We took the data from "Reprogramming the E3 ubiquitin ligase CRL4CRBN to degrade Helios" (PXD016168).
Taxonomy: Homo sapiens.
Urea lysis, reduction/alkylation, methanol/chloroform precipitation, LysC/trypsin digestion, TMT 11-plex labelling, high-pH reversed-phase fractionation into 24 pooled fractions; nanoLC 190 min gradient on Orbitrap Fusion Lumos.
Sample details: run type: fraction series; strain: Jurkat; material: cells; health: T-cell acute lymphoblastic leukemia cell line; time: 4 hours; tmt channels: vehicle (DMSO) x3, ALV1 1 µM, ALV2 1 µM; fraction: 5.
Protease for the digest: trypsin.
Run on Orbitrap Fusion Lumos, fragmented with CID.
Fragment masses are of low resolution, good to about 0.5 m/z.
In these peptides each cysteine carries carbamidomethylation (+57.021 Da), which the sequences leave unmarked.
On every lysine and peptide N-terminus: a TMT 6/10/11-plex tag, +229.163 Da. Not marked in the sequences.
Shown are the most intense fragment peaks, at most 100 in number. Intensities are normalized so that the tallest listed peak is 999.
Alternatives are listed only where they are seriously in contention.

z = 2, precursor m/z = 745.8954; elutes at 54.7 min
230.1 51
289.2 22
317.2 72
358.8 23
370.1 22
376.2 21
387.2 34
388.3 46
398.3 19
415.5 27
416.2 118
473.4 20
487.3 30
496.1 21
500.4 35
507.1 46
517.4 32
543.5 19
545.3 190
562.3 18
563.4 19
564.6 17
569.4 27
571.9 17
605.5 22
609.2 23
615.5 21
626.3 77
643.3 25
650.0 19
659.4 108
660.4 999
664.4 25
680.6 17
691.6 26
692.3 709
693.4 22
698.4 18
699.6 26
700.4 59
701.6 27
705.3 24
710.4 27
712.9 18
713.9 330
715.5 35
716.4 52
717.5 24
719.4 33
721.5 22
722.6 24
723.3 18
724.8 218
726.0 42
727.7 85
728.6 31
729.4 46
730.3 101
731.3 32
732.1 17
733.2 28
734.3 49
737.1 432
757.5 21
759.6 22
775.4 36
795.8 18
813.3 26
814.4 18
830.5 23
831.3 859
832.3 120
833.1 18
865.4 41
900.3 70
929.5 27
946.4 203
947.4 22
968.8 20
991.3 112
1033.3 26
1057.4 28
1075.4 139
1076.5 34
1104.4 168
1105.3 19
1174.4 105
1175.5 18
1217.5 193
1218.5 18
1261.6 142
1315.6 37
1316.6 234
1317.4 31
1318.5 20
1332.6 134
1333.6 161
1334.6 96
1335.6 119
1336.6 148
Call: SVENGDCLLVR, 99%
Mods: only the fixed ones
Elemental formula: C59[13C]4H108N17[15N]O21S
Calculated mass: 1489.7762 Da
Precursor error: +0.1 ppm
Share of listed intensity explained: 54%
From protein: Tubulin-specific chaperone E (TBCE, Q15813)
Location: 516-526
Observed mass: 1489.776 Da
Peptide ends: one end was not made by the enzyme
Residues the ladder does not order: none
Fragment ions: {"a1": 289.2, "b1": 317.2, "y3": 387.2, "b2-H2O": 398.3, "b2": 416.2, "y4": 500.4, "a3": 517.4, "b3": 545.3, "y5-NH3": 643.3, "b4": 659.4, "y5": 660.4, "b5": 716.4, "b5 isotope": 717.5, "precursor-H2O++": 737.1, "y6": 775.4, "b6-H2O": 813.3, "b6": 831.3, "b6 isotope": 832.3, "y8-NH3": 929.5, "y8": 946.4, "y8 isotope": 947.4, "b7": 991.3, "y9-H2O": 1057.4, "y9": 1075.4, "b8": 1104.4, "b8 isotope": 1105.3, "y10": 1174.4, "y10 isotope": 1175.5, "b9": 1217.5, "b9 isotope": 1218.5, "b10": 1316.6}